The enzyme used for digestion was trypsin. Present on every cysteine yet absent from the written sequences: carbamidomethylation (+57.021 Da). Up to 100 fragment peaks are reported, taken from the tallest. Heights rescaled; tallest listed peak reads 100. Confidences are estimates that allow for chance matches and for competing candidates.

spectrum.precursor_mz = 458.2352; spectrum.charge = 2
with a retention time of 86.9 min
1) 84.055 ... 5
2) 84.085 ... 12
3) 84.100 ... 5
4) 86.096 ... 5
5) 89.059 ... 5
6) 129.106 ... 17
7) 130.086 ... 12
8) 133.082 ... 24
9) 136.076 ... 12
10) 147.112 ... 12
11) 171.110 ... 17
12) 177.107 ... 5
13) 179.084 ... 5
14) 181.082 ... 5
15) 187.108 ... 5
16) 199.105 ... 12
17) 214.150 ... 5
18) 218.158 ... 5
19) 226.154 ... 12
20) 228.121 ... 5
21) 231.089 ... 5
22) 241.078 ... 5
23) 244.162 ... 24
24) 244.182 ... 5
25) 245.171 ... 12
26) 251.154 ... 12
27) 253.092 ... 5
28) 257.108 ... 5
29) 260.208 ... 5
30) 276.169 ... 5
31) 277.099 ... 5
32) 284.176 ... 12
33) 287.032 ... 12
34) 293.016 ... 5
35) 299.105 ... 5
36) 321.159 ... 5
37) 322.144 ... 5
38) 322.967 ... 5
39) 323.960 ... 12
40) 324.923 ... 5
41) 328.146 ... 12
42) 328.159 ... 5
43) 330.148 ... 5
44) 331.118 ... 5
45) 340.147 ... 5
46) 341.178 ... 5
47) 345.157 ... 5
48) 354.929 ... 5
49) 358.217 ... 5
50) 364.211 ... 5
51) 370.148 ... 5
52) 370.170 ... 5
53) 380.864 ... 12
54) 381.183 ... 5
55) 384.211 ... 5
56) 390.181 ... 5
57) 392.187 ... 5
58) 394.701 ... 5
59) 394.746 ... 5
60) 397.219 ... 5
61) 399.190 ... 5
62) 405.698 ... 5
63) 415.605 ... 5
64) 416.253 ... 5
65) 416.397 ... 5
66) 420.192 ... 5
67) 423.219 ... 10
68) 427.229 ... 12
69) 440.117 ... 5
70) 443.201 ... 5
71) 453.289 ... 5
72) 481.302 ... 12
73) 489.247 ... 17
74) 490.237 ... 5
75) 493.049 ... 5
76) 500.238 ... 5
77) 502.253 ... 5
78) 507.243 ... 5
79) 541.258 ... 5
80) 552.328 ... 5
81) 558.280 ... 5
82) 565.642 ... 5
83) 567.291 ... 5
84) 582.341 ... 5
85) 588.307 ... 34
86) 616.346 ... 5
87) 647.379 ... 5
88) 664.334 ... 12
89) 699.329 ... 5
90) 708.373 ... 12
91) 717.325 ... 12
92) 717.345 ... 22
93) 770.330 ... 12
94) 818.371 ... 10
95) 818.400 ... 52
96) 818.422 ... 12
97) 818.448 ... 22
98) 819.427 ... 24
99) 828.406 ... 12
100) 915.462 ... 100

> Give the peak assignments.
y1 +K (147.112), y2 +P (244.162), y3 +N (358.217), y4 +M (489.247), y5 +V (588.307), y6 +E (717.345), y7 +T (818.400), b2 +PT (199.105), b3 +E (328.146), b4 +V (427.229), y1-NH3 (130.086), y2-H2O (226.154), y3-NH3 (341.178), y6-H2O (699.329), a2 (171.110), parent (915.462), internal VMN (345.157)

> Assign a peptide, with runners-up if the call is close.
  PTEVMNPK: 0.99

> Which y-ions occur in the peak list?
y1, y2, y3, y4, y5, y6 and y7.

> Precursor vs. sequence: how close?
Error in ppm: +2.9 (calculated m/z 458.2339).